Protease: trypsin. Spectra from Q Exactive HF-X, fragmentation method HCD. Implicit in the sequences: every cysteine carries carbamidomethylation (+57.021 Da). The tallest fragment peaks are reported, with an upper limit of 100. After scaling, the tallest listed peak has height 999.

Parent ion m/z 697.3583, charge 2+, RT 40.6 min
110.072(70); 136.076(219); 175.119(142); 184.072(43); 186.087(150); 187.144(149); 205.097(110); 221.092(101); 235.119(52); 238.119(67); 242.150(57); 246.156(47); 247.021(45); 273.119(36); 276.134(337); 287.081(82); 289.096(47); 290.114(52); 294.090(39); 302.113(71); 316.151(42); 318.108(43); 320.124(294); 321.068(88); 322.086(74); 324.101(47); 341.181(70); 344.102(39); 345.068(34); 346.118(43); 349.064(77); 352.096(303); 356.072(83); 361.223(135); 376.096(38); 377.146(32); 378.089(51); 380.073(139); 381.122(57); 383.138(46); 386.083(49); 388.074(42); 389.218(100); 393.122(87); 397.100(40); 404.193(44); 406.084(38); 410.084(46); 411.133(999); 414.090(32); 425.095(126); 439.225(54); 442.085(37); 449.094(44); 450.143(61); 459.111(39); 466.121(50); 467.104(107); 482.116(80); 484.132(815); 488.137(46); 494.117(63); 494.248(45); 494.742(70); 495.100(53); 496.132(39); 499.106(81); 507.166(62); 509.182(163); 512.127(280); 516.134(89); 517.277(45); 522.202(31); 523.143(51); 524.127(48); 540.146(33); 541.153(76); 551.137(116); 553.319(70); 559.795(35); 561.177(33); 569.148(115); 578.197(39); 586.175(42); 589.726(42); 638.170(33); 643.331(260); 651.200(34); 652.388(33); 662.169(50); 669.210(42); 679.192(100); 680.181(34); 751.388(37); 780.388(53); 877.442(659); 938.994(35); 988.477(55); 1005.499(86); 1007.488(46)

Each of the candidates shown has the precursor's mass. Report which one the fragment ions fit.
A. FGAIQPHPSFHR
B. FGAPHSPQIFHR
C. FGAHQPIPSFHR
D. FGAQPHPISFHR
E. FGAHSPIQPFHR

Chosen: A (FGAIQPHPSFHR). For the b and y ions, the match counts are 12 for A, 4 for B, 6 for C, 5 for D and 4 for E.

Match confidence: 99%
Annotation:
y7: 877.442
b3: 276.134
y5: 643.331
y1: 175.119
a4: 361.223
b2: 205.097
b4: 389.218
y8: 1005.499
Imm-H: 110.072
y8-NH3 2+: 494.742
int GAI: 242.150
y8-NH3: 988.477
y7 2+: 439.225
y6: 780.388
b5: 517.277
y8-H2O 2+: 494.248
b7: 751.388
y9 2+: 559.795